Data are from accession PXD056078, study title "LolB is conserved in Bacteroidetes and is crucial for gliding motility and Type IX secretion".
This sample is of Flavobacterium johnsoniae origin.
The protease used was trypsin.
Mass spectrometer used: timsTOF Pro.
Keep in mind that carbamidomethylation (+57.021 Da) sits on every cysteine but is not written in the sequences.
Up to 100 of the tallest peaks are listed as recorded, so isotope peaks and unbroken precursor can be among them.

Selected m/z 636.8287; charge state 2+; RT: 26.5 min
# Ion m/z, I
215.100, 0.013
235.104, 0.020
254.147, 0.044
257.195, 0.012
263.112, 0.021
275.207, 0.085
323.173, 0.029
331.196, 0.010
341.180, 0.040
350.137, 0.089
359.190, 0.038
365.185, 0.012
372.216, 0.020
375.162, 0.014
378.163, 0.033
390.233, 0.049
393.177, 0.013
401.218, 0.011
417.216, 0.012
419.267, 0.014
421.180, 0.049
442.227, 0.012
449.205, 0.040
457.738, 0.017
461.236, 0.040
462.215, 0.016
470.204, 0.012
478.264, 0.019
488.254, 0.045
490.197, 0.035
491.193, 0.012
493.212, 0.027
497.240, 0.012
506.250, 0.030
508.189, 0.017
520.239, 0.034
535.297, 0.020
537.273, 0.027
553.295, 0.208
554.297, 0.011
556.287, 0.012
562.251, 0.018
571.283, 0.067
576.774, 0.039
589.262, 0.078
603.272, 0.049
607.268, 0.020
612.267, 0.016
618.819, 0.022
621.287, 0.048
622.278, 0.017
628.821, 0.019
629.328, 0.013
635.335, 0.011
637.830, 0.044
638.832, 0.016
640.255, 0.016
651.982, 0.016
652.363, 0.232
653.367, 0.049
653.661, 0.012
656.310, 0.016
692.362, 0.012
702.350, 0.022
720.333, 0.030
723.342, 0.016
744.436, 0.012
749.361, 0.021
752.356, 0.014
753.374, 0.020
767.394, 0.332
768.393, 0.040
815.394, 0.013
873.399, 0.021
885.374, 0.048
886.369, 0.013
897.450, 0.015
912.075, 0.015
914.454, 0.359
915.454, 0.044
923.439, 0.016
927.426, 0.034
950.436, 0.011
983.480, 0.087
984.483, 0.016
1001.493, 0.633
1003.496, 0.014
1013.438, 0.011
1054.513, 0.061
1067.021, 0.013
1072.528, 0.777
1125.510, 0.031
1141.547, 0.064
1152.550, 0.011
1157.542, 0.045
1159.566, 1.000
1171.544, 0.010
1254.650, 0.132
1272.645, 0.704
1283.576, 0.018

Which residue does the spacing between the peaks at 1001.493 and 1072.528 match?
The difference is 71.035, which corresponds to alanine (A), residue mass 71.037.

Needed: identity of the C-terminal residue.
Residue: lysine (K).

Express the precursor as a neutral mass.
1271.643 Da; that is (m/z − 1.00728) times 2.

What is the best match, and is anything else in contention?
LSASFDVYDKK
Probability correct: 0.99

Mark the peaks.
275.21 y2, 390.23 y3, 553.30 y4, 652.36 y5, 767.39 y6, 914.45 y7, 457.74 y7(2+), 1001.49 y8, 1072.53 y9, 1159.57 y10, 359.19 b4, 621.29 b6, 257.20 y2-H2O, 372.22 y3-H2O, 983.48 y8-H2O, 1054.51 y9-H2O, 1141.55 y10-H2O, 571.28 y10-H2O(2+), 254.15 b3-H2O, 341.18 b4-H2O, 488.25 b5-H2O, 603.27 b6-H2O, 702.35 b7-H2O, 331.20 a4, 1272.65 precursor, 215.10 internal DV, 378.16 internal DVY, 393.18 internal SASF, 449.21 internal SFDV, 554.30 y4 M+1, 653.37 y5 M+1, 768.39 y6 M+1, 915.45 y7 M+1, 984.48 y8-H2O M+1

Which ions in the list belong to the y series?
y2, y3, y4, y5, y6, y7, y8, y9 and y10.

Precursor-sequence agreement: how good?
Theory gives m/z 636.8272; the error is then +2.4 ppm.

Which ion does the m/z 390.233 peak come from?
m/z 390.233: y3, the last 3 residues (DKK), charge 1+.

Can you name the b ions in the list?
b4 and b6.